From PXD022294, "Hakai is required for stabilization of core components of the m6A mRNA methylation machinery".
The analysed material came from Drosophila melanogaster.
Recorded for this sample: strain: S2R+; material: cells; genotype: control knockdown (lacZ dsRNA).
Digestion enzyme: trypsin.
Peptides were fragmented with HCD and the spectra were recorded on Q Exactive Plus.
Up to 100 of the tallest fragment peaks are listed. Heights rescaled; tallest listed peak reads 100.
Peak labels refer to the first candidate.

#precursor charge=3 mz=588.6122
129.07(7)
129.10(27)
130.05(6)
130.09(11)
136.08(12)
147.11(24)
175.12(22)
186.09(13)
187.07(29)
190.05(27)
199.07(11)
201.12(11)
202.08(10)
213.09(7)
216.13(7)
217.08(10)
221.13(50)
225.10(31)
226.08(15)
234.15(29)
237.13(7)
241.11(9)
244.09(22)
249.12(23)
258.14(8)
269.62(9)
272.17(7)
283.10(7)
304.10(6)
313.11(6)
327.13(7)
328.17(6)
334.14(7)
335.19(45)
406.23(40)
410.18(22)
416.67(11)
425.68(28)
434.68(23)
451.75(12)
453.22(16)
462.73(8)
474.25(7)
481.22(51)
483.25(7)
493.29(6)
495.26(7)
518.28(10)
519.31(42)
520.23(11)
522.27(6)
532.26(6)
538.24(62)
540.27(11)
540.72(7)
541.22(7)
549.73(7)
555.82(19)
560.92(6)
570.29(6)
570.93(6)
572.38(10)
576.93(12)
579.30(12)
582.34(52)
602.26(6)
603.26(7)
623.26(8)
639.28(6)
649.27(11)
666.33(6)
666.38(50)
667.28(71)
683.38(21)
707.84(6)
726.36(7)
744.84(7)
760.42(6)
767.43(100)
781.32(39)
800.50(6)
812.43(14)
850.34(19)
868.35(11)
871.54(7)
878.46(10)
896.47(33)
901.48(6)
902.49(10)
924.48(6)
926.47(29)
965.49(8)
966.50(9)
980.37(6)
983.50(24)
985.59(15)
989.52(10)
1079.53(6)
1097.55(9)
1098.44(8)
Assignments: 129.07: int AG, 129.10: y1-H2O, 130.09: y1-NH3, 147.11: y1, 186.09: int AGG, 187.07: int GE, 199.07: int SE-H2O, 202.08: int NS, 216.13: y2-H2O, 217.08: int SE, 221.13: int TF-CO, 225.10: b2, 226.08: int EN-H2O, 234.15: y2, 241.11: b6^2, 244.09: int EN, 249.12: int TF, 269.62: b7^2, 334.14: b8^2, 335.19: y3, 406.23: y4, 410.18: b5, 425.68: b10-H2O^2, 434.68: b10^2, 453.22: a6, 481.22: b6, 483.25: y9-H2O^2, 519.31: y5, 520.23: b7-H2O, 538.24: b7, 540.27: y10-H2O^2, 540.72: b12-H2O^2, 541.22: b12-NH3^2, 549.73: b12^2, 623.26: b13^2, 639.28: a8, 649.27: b8-H2O, 666.38: y6, 667.28: b8, 767.43: y7, 781.32: b9, 850.34: b10-H2O, 868.35: b10, 878.46: y8-H2O, 896.47: y8, 965.49: y9-H2O, 966.50: y9-H2O iso1, 980.37: b11-NH3, 983.50: y9, 1079.53: y10-H2O, 1097.55: y10, 1098.44: b12
Proposed peptide: HSAGGAGENSETFIATSK
Confidence in the match: 0.99
PTMs: none
Mass error: +1.5 ppm
Explained intensity: 69%
Bonds covered: 14 of 17
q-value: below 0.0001
From protein: Choline/ethanolamine transporter FLVCR1 (HisT, Q7K1D7)
Position in protein: 5-22
Order taken from the database: H1-S2, A3-G5